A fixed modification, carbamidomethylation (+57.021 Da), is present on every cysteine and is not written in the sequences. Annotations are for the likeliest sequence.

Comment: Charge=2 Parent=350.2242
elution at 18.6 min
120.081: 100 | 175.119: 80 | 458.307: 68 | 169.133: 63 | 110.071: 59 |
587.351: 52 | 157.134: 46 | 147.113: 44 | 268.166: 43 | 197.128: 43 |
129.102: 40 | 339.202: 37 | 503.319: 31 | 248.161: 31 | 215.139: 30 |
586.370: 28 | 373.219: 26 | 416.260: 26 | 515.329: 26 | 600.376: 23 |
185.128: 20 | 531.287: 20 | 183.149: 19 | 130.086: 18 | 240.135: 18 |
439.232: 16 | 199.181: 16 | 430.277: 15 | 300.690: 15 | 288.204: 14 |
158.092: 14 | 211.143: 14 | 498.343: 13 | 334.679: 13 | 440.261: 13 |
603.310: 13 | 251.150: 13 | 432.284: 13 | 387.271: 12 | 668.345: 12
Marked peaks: nothing assigned
Possible sequences: none found
Neutral mass: 698.434 Da

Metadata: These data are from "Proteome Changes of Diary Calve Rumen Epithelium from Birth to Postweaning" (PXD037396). Sample source (organism): Bos taurus. Conditions of this sample: strain: Holstein; material: rumen epithelium. The digestion used trypsin. Mass spectrometer Q Exactive HF, fragmentation HCD.